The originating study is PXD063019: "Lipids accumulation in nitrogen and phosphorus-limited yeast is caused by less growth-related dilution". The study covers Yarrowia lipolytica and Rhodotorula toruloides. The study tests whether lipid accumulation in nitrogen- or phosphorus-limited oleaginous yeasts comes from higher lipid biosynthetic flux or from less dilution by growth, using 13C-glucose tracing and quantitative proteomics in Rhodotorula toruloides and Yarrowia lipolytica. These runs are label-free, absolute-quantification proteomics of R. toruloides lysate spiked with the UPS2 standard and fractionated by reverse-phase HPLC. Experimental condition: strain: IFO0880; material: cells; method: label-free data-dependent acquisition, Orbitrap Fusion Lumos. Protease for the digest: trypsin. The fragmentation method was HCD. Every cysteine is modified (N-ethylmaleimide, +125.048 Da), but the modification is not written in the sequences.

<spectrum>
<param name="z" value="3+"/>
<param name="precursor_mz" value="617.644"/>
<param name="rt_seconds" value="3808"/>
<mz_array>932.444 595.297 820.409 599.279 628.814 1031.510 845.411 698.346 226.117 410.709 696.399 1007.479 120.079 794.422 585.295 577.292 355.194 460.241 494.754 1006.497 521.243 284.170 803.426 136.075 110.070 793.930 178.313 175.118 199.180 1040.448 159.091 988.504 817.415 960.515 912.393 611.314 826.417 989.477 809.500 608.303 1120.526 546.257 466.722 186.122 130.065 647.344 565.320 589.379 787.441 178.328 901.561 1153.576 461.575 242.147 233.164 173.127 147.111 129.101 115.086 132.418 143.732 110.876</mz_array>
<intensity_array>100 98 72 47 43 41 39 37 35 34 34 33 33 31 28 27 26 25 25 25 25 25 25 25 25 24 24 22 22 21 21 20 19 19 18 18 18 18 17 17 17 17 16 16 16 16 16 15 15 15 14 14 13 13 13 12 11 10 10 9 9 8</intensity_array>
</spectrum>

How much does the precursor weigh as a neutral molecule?
1849.910 Da, obtained as 3 × (m/z − 1.00728).

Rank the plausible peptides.
HGLTWPQVSFVAEDHK, probability 99%

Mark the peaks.
110.070 -> imm H; 120.079 -> imm F; 129.101 -> y1-18; 147.111 -> y1; 159.091 -> imm W; 226.117 -> internal PQ; 284.170 -> y2; 410.709 -> b7^2; 460.241 -> b8^2; 466.722 -> y8^2; 494.754 -> b9-18^2; 577.292 -> b10^2; 595.297 -> b5; 599.279 -> y5; 628.814 -> y11^2; 698.346 -> y6; 820.409 -> b7; 845.411 -> y7; 932.444 -> y8; 988.504 -> b9-18; 989.477 -> b9-17; 1006.497 -> b9; 1031.510 -> y9; 1153.576 -> b10